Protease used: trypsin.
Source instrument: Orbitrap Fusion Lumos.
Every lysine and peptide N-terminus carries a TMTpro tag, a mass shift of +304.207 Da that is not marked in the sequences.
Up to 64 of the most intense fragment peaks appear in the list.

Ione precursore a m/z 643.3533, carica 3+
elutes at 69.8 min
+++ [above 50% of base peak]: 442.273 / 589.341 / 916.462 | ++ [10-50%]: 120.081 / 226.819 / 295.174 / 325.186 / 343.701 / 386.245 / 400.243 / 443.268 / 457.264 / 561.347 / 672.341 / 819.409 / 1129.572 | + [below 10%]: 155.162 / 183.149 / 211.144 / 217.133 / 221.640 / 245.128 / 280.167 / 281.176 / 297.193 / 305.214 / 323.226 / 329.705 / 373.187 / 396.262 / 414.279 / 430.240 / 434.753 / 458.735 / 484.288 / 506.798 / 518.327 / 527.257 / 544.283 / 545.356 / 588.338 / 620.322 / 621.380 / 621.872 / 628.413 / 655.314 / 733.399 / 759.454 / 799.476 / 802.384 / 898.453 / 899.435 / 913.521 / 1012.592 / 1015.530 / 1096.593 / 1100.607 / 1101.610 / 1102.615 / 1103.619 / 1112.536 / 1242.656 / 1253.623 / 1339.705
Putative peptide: HFPLNVPFQNGPTR
Estimated confidence: 0.99
Close rivals: none found
Mods: only the fixed ones
Monoisotopic mass: 1927.0389 Da
Explained intensity: 82%
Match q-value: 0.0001
Order not fixed by the main ion series: G11-R14
Annotated peaks:
m/z 916.46: y8
m/z 589.34: b2
m/z 442.27: b1
m/z 457.26: b5 2+
m/z 325.19: int. PLN
m/z 295.17: b2 2+
m/z 343.70: b3 2+
m/z 400.24: b4 2+
m/z 561.35: a2
m/z 819.41: y7
m/z 1129.57: y10
m/z 672.34: y6
m/z 120.08: F immonium
m/z 458.74: y8 2+
m/z 913.52: b5
m/z 1015.53: y9
m/z 414.28: a1
m/z 544.28: y5
m/z 183.15: int. PL-CO
m/z 506.80: b6 2+
m/z 899.44: y8-NH3
m/z 430.24: y4
m/z 217.13: int. FP-CO
m/z 655.31: y6-NH3
m/z 211.14: int. PL
m/z 245.13: int. FP
m/z 527.26: y5-NH3
m/z 305.21: tag ion
m/z 221.64: b1 2+
m/z 1242.66: y11
m/z 1012.59: b6
m/z 799.48: b4
m/z 1339.71: y12
m/z 373.19: int. PFQ
m/z 898.45: y8-H2O
m/z 802.38: y7-NH3